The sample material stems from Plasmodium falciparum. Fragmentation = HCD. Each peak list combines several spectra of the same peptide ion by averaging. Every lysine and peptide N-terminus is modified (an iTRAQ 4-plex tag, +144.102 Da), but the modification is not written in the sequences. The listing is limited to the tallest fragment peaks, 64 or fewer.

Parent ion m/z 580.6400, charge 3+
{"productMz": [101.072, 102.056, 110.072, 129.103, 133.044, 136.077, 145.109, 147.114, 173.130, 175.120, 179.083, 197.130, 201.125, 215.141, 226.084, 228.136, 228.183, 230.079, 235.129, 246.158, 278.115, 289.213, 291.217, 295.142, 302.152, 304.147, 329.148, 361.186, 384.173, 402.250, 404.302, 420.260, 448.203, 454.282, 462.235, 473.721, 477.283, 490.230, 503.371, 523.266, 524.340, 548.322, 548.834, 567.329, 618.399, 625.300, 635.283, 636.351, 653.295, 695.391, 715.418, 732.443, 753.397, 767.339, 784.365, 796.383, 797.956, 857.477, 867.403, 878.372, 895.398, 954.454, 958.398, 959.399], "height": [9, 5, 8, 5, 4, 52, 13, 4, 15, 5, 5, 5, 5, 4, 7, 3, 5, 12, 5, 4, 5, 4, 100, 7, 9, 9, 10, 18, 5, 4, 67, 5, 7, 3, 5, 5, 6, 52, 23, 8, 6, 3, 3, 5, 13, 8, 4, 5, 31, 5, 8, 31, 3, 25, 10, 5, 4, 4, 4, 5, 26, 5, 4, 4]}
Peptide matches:
1) TDEYNQINDVIK (0.99)
Modifications: only the fixed ones
Molecular formula: C70[13C]6H122N18[15N]2O26
Calculated mass: 1738.8981 Da
Peak annotations: y1 291.217 | y2 404.302 | b3 490.230 | imm(Y) 136.077 | y5 732.443 | b4 653.295 | b6 895.398 | b5 767.339 | y3 503.371 | b2 361.186 | y4 618.399 | intact tag 145.109 | int(ND) 230.079 | int(NDV) 329.148 | imm(Q) 101.072 | y5-NH3 715.418 | a4 625.300 | int(YN) 278.115 | imm(E) 102.056 | b6-NH3 878.372 | a3 462.235 | b1 246.158 | a6 867.403 | b4-H2O 635.283 | int(IN) 228.136